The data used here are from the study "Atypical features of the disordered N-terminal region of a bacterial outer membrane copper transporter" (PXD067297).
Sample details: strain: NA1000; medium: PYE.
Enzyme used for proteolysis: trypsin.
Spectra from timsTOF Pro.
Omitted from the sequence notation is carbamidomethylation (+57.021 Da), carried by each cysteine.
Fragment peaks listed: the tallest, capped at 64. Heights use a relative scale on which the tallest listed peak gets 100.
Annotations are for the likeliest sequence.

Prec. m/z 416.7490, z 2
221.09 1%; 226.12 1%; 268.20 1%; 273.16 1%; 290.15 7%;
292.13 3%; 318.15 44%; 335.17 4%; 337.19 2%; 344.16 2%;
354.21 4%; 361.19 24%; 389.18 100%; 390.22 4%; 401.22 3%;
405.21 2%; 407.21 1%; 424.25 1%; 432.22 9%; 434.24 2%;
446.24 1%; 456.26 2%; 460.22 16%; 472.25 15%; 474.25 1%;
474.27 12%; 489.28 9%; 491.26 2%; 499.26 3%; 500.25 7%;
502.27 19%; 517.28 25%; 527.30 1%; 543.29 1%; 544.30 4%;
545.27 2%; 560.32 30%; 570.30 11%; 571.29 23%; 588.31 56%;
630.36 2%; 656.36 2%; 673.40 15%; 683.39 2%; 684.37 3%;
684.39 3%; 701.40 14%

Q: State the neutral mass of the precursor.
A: Taking the proton mass 1.00728 off the m/z and then multiplying by 2 gives 831.483 Da.

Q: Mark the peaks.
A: b4 at 354.21; b5 +Y at 517.28; b6 +A at 588.31; b7 +I at 701.40; b4-NH3 at 337.19; b5-H2O at 499.26; b5-NH3 at 500.25; b6-H2O at 570.30; b6-NH3 at 571.29; b7-H2O at 683.39; b7-NH3 at 684.37; a5 at 489.28; a6 at 560.32; a7 at 673.40; int APG at 226.12; int GYA at 292.13; int PGY at 318.15; int APGY at 389.18; int PGYAI at 502.27

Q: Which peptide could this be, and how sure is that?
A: KAPGYAIL, probability 0.95